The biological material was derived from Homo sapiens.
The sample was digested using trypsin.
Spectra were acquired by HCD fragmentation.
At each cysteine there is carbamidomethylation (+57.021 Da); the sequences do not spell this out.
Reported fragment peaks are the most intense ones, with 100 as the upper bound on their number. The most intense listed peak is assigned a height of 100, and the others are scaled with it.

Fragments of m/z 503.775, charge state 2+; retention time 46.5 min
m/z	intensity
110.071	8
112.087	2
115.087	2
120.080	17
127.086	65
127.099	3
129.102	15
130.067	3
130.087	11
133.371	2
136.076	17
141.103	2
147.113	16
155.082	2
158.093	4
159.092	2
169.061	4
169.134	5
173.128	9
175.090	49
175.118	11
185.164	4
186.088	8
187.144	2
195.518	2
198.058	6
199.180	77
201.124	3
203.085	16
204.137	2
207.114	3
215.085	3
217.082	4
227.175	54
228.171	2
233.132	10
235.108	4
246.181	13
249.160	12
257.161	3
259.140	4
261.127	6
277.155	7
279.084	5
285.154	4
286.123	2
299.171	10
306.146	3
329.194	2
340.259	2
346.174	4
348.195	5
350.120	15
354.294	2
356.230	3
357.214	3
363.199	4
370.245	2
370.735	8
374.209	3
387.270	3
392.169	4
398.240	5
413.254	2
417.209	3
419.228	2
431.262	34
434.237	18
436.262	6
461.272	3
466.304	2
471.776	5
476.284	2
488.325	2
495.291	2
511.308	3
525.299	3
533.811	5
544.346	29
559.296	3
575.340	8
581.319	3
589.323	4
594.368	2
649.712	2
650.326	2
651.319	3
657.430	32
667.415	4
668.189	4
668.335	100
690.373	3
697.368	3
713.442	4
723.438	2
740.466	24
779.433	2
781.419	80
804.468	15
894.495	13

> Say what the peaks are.
ion	m/z
y(1)-H2O	129.102
y(1)-NH3	130.087
y(1)	147.113
a(2)	175.090
b(2)	203.085
y(2)-H2O	228.171
y(2)	246.181
internal GQV	285.154
b(3)-CH4SO	286.123
internal LGQ	299.171
b(3)	350.120
y(3)-H2O	356.230
y(3)-NH3	357.214
internal M(ox)LL	374.209
internal MM(ox)L	392.169
internal LGQV	398.240
y(4)-H2O	413.254
y(4)	431.262
prec-CH4SO 2+	471.776
y(5)	544.346
y(6)	657.430
b(7)-CH4SO	697.368
y(7)-CH4SO	740.466
y(7)	804.468

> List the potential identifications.
AMM(ox)LLGQVK
Posterior probability: 99%
Other contenders: none in contention